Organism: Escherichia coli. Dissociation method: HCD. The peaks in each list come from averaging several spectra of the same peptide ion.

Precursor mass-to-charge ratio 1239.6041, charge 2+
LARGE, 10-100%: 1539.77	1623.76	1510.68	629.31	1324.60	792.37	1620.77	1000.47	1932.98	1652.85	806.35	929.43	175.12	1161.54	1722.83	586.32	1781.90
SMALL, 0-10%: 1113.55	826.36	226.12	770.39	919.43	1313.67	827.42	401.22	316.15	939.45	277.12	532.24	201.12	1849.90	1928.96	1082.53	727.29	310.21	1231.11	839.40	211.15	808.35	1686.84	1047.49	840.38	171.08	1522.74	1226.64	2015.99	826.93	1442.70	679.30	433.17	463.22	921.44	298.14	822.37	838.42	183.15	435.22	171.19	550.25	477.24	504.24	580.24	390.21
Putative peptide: VTDFSFELPESLIAHYPMPER (99%)
PTMs: none | Chemical formula: C114H168N26O34S | Share of listed intensity explained: 59% | Bond coverage: 17 of 20 | Protein: S-adenosylmethionine:tRNA ribosyltransferase-isomerase (queA, P0A7F9) | Residues whose order the peaks leave open: V1-T2, P17-M18, P19-E20
Interpreted peaks: 175.12 (y1+), 183.15 (int. LP-CO), 201.12 (b2+), 211.15 (int. LP), 277.12 (int. FE), 298.14 (b3-H2O+), 316.15 (b3+), 390.21 (int. FEL), 401.22 (y3+), 435.22 (a4+), 463.22 (b4+), 477.24 (int. SFEL), 550.25 (b5+), 629.31 (y5+), 679.30 (b6-H2O+), 770.39 (y13++), 792.37 (y6+), 808.35 (b7-H2O+), 826.36 (b7+), 826.93 (y14++), 827.42 (y14++ isotope), 921.44 (b8-H2O+), 929.43 (y7+), 939.45 (b8+), 1000.47 (y8+), 1113.55 (y9+), 1226.64 (y10+), 1313.67 (y11+), 1442.70 (y12+), 1522.74 (y13-NH3+), 1539.77 (y13+), 1652.85 (y14+), 1686.84 (b15+), 1781.90 (y15+), 1849.90 (b16+), 1928.96 (y16+), 2015.99 (y17+)